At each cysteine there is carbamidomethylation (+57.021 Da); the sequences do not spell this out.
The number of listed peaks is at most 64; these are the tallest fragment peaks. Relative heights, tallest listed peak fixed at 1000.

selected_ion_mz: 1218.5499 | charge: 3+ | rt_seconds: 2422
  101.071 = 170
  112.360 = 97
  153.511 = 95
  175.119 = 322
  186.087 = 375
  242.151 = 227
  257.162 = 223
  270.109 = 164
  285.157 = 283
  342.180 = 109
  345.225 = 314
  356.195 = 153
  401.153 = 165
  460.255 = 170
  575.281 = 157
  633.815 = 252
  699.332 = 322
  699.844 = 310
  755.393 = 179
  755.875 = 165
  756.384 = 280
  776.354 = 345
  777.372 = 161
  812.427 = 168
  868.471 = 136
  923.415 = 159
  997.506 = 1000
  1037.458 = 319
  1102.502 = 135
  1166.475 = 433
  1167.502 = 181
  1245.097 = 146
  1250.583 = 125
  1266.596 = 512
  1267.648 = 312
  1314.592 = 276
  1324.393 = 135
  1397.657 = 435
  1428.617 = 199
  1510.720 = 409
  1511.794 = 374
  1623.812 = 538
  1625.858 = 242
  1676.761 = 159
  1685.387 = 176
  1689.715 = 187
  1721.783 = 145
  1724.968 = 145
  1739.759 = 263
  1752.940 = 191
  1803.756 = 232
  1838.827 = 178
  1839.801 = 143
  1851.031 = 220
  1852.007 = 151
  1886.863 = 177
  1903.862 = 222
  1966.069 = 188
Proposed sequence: GGAVAADGRIEPGDMLLQVNDM[+15.9949]NFENM[+15.9949]SNDDAVR
Confidence in the match: fairly confident, 90%
Modifications: oxidation on M22 and oxidation on M27
Mass error: +2.4 ppm
Bond coverage: 16 of 33
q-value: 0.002
Residues whose order the peaks leave open: G1-A3, A6-R9, P12-D14, Q18-F24, E25-M27, S28-N29, A32-V33
What each peak is: 997.506 is b11; 1623.812 is b17; 1266.596 is b14; 1397.657 is b15; 1166.475 is y10; 1510.720 is b16; 186.087 is b3; 776.354 is y7; 175.119 is y1; 699.332 is b15++; 345.225 is y3; 285.157 is b4; 633.815 is b14++; 242.151 is internal LQ; 257.162 is y2-NH3; 755.393 is b9; 101.071 is imm Q; 460.255 is y4; 812.427 is b17++; 401.153 is internal PGDM; 755.875 is b16++; 270.109 is internal PGD; 1676.761 is y30-NH3++; 575.281 is y5; 356.195 is b5; 868.471 is b10; 342.180 is internal QVN

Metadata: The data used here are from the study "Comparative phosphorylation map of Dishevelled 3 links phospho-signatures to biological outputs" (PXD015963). The specimen is from Homo sapiens. Recorded for this sample: strain: HEK293T; material: cells, anti-FLAG immunoprecipitate (DVL3 gel band); genotype: FLAG-DVL3 overexpression; treatment: CK2α co-expression; extract: TiO2 phosphopeptide enrichment. Cleavage enzyme: trypsin. Instrument used: LTQ Orbitrap Elite. Fragmentation used: HCD.